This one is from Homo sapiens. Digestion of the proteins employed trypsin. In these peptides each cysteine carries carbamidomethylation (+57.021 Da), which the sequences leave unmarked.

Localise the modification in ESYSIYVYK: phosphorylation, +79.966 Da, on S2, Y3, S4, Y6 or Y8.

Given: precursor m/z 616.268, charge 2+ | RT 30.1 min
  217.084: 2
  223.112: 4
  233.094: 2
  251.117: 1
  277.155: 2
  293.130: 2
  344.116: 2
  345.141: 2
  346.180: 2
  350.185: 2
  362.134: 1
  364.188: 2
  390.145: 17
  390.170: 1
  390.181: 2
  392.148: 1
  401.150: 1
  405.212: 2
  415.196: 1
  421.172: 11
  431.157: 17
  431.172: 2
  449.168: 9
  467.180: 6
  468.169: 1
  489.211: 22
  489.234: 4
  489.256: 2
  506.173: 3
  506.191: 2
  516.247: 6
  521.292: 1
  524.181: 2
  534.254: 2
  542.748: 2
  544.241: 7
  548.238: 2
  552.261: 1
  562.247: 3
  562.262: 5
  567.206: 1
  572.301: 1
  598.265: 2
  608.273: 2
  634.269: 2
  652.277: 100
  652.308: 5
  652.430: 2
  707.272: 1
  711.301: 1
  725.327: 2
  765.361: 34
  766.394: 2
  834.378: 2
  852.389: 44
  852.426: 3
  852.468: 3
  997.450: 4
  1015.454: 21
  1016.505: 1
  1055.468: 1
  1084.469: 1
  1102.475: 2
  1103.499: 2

The modification is assigned to Y8: ESYSIYVY(+79.97)K. Supporting ion data: y2 at 390.145 and y3 at 489.211. Fit: Y8, not Y6. A fit to y3 at 489.211, y4 at 652.277 and y5 at 765.361 is obtained with Y8 and not with S4. Checked against y4 at 652.277, y5 at 765.361 and y6 at 852.389: Y8 fits, no fit for Y3.

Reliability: secure
Peak assignments: y2 = 390.145 | y3 = 489.211 | y4 = 652.277 | y5 = 765.361 | y6 = 852.389 | y7 = 1015.454 | y8 = 1102.475 | b2 = 217.084 | b4 = 467.180 | y4-H2O = 634.269 | y6-H2O = 834.378 | y7-H2O = 997.450 | y8-H2O = 1084.469 | y8-H2O 2+ = 542.748 | b3-H2O = 362.134 | b4-H2O = 449.168 | b5-H2O = 562.247 | b6-H2O = 725.327 | internal-IY = 277.155 | internal-YSI-H2O = 346.180 | internal-YSI = 364.188 | internal-YVY(+79.97) = 506.173